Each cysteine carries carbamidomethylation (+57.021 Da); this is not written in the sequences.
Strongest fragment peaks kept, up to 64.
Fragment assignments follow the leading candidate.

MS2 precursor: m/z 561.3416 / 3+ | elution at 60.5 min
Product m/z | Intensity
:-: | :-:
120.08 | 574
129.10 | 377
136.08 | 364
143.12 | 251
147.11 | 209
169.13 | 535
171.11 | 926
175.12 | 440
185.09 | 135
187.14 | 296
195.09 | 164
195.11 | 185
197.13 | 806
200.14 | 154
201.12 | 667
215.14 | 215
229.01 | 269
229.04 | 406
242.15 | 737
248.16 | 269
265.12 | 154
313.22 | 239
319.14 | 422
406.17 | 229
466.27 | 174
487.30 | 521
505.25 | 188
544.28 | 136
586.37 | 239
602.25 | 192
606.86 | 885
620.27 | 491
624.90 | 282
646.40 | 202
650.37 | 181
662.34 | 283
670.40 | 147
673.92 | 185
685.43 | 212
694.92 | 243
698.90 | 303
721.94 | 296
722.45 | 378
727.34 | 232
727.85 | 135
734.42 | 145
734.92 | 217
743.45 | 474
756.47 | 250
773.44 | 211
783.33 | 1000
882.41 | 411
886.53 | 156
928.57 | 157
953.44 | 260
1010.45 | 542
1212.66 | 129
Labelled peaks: a2 at 169.13, y1 at 175.12, b2 at 197.13, y4 at 487.30, y5 at 586.37, y12++ at 646.40, y6 at 685.43, y13++ at 694.92, y14-NH3++ at 734.92, y14++ at 743.45, y7 at 756.47
Sequence: VPPPPPIAR[Deamidated]AVVPSKR [favoured, 70%]
Observed mass: 1681.003 Da

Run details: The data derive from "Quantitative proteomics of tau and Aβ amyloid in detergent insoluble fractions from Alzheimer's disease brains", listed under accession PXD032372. The sample was prepared from Homo sapiens. Conditions of this sample: material: frontal cortex; clinical group: Alzheimer's disease. Protease used: trypsin. Note that the data were acquired on Orbitrap Eclipse with HCD fragmentation.